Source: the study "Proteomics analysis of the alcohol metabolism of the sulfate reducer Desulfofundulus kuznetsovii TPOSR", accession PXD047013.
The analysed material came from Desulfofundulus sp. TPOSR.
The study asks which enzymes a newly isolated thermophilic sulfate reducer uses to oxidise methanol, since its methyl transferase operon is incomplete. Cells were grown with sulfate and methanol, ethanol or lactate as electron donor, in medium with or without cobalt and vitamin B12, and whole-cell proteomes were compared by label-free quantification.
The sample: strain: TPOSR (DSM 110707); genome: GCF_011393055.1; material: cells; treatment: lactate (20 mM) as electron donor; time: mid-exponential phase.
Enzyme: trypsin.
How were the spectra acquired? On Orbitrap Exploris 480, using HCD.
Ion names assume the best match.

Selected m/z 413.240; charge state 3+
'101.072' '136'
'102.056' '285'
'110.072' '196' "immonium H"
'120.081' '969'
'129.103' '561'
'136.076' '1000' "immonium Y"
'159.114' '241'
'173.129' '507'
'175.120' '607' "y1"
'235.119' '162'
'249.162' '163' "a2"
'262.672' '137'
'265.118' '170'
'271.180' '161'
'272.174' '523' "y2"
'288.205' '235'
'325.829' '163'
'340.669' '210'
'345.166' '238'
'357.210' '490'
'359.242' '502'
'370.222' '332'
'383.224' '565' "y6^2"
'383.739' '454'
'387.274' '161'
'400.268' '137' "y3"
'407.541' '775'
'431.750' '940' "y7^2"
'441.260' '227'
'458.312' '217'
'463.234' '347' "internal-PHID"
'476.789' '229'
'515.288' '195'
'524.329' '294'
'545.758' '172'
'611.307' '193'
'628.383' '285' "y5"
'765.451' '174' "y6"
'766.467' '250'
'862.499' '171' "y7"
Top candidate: LYVPHIDKPR
Confidence: 99%
Modified residues: none | Formula: C58H92N16O14 | Share of listed intensity explained: 37% | Cleavages seen: 6 of 9 | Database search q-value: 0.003 | Measured neutral mass: 1236.698 Da | Cleavage: one end was not made by the enzyme | Residues whose order the peaks leave open: L1-V3, I6-D7